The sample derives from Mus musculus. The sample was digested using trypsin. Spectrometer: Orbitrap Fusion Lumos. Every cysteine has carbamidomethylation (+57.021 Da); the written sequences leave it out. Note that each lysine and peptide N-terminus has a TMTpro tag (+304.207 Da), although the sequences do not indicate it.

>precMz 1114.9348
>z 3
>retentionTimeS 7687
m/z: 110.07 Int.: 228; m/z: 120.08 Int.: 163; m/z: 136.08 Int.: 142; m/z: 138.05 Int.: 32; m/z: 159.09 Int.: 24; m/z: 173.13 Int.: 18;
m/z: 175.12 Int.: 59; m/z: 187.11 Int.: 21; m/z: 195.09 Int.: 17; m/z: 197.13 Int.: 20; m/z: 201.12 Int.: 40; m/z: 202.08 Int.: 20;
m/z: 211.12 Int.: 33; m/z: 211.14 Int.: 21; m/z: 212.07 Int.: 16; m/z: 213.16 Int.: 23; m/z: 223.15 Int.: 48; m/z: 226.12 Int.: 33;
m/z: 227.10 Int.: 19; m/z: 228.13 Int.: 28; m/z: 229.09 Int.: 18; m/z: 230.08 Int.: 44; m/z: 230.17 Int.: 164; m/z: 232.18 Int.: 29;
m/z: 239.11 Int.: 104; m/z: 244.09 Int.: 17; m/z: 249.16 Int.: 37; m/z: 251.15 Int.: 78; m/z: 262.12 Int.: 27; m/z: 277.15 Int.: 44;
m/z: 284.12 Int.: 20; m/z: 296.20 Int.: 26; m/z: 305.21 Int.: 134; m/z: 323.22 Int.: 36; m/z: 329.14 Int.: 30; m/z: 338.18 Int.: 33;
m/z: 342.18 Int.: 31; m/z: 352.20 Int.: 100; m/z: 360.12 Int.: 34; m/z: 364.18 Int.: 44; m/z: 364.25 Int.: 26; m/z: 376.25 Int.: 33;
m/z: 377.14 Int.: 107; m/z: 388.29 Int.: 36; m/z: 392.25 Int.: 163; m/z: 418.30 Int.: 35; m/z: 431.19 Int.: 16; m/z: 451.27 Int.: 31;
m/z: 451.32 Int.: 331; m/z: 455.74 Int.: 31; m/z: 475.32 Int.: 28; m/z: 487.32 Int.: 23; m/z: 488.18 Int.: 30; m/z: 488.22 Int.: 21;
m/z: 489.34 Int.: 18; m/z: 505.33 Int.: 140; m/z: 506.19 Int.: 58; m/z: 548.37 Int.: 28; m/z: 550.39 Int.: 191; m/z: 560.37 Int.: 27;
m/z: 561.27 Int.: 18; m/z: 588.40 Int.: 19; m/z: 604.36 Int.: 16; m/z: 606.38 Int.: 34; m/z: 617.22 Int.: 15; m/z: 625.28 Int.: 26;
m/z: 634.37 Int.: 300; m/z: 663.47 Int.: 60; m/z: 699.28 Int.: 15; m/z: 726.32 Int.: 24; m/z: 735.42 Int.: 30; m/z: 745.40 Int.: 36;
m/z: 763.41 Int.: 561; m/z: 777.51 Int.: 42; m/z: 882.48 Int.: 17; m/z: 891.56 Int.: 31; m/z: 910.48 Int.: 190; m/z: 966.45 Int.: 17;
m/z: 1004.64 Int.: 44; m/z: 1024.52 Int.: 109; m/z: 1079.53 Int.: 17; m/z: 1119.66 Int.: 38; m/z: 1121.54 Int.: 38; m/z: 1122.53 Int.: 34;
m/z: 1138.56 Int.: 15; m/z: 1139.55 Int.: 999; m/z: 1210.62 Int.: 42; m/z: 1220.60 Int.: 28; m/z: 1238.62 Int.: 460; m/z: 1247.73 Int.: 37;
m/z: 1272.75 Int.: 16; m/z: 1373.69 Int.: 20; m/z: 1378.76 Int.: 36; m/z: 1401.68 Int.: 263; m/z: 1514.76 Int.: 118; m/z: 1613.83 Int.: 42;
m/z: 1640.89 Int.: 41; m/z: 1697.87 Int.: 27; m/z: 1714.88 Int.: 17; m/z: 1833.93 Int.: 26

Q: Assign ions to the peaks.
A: 451.32 is y1 +K, 550.39 is y2 +V, 663.47 is y3 +I, 777.51 is y4 +N, 891.56 is y5 +N, 1004.64 is y6 +L, 1119.66 is y7 +D, 1247.73 is y9 +GA, 1378.76 is y10 +M, 392.25 is b1 +S, 505.33 is b2 +L, 634.37 is b3 +E, 763.41 is b4 +E, 910.48 is b5 +F, 1024.52 is b6 +N, 1139.55 is b7 +D, 1238.62 is b8 +V, 1401.68 is b9 +Y, 1514.76 is b10 +L, 1613.83 is b11 +V, 1714.88 is b12 +T, 487.32 is b2-H2O, 745.40 is b4-H2O, 1121.54 is b7-H2O, 1122.53 is b7-NH3, 1220.60 is b8-H2O, 1833.93 is b13-H2O, 364.25 is a1, 606.38 is a3, 735.42 is a4, 882.48 is a5, 1210.62 is a8, 1373.69 is a9, 173.13 is int(VT-CO), 201.12 is int(VT), 202.08 is int(ND-CO), 211.12 is int(TH-CO), 213.16 is int(LV), 223.15 is int(HL-CO), 228.13 is int(LN), 229.09 is int(NN), 230.08 is int(ND), 239.11 is int(TH), 244.09 is int(GAD), 249.16 is int(YL-CO), 251.15 is int(HL), 262.12 is int(FN), 277.15 is int(YL), 329.14 is int(NDV), 338.18 is int(VTH), 342.18 is int(LNN), 352.20 is int(THL), 377.14 is int(FND), 451.27 is int(LVTH), 506.19 is int(EFND), 110.07 is imm. H, 120.08 is imm. F, 136.08 is imm. Y, 305.21 is cleaved tag

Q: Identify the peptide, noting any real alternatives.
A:
- SLEEFNDVYLVTHLMGADLNNIVK | 99%

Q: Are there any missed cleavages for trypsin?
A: None present.

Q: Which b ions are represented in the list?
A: b1, b2, b3, b4, b5, b6, b7, b8, b9, b10, b11 and b12.